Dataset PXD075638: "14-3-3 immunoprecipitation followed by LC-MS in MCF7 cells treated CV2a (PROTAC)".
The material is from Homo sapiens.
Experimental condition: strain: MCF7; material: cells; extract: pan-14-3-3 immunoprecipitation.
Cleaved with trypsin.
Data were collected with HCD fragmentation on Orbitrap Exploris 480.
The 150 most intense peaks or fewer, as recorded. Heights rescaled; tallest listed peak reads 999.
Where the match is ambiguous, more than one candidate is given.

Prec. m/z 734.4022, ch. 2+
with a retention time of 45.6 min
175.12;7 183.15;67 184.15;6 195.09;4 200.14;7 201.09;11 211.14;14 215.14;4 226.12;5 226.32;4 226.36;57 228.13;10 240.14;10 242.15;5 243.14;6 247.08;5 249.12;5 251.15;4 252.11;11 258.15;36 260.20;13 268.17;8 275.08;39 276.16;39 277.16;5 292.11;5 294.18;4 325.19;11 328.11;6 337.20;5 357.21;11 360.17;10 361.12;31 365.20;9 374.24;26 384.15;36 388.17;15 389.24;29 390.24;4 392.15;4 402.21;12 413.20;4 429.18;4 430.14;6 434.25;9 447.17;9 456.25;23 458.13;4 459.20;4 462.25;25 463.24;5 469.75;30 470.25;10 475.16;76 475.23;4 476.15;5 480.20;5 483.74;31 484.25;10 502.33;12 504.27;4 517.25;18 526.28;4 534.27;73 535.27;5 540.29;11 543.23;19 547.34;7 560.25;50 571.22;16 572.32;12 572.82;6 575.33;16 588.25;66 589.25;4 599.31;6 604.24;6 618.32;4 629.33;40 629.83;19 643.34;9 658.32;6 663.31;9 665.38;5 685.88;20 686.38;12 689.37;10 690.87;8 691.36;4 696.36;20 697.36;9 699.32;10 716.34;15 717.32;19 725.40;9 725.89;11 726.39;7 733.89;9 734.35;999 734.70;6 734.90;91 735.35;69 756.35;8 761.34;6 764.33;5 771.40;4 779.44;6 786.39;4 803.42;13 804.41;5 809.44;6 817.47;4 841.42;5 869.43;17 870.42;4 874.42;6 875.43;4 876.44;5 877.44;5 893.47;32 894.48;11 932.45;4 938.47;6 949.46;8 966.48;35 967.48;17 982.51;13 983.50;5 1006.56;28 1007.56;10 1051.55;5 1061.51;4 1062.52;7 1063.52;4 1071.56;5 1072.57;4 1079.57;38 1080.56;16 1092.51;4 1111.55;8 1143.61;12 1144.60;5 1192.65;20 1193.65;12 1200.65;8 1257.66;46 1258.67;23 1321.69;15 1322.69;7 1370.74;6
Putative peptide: PIGGHINNYLLEK, 0.99
Monoisotopic mass: 1466.7882 Da
Share of listed intensity explained: 30%
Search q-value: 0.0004
Protein: Unconventional myosin-Id (MYO1D, O94832)
Organism: Homo sapiens
Measured neutral mass: 1466.790 Da
Termini: one end was not made by the enzyme
Order not shown by the fragments: none
Ions assigned:
183.15 a2
184.15 a2 iso1
195.09 internal GH
200.14 internal IN-CO
211.14 b2
215.14 internal LE-CO
228.13 internal IN
243.14 internal LE
251.15 internal HI
252.11 internal GGH
258.15 y2-H2O
268.17 b3
276.16 y2
277.16 internal YL
325.19 b4
365.20 internal HIN
389.24 y3
390.24 internal YLL
392.15 internal NNY
402.21 b8²⁺
434.25 a5
462.25 b5
475.23 b9-NH3²⁺
483.74 b9²⁺
484.25 b9²⁺ iso1
502.33 y4
540.29 b10²⁺
547.34 a6
572.32 y9²⁺
572.82 y9²⁺ iso1
575.33 b6
629.33 y11²⁺
629.83 y11²⁺ iso1
685.88 y12²⁺
686.38 y12²⁺ iso1
689.37 b7
725.40 prec-H2O²⁺
725.89 prec-NH3²⁺
726.39 prec-NH3²⁺ iso1
779.44 y6
786.39 b8-NH3
803.42 b8
876.44 y7-NH3
893.47 y7
894.48 y7 iso1
949.46 b9-NH3
966.48 b9
967.48 b9 iso1
1006.56 y8
1007.56 y8 iso1
1079.57 b10
1080.56 b10 iso1
1143.61 y9
1192.65 b11
1193.65 b11 iso1
1200.65 y10
1257.66 y11
1258.67 y11 iso1
1321.69 b12
1322.69 b12 iso1
1370.74 y12